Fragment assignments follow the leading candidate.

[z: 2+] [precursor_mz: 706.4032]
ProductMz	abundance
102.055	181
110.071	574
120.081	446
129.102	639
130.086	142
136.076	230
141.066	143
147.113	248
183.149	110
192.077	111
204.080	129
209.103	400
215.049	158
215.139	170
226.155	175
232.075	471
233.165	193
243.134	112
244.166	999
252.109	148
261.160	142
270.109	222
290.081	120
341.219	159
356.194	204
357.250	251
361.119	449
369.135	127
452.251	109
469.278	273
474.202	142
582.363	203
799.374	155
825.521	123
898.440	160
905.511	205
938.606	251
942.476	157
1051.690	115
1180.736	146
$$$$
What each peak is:
mz,ion
102.055,Imm-E
129.102,y1-18
130.086,y1-17
147.113,y1
204.080,a2
215.139,int. EI-28
226.155,y2-18
232.075,b2
243.134,int. EI
244.166,y2
290.081,int. C[+57.0215]E
341.219,int. NLI
356.194,int. LQN
357.250,y3
361.119,b3
469.278,int. ILQN
474.202,b4
825.521,y7
938.606,y8
942.476,b8
1051.690,y9
1180.736,y10
Likeliest peptide: AC[+57.0215]EILQNLIIPK
Conf.: confident
PTMs: carbamidomethylation on C2 | Molecular formula: C63H110N16O18S | Monoisotopic mass: 1410.7905 Da | Residues the ladder does not order: A1-C2, Q6-L8

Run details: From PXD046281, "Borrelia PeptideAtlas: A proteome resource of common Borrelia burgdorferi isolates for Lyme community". Derived from Borreliella burgdorferi.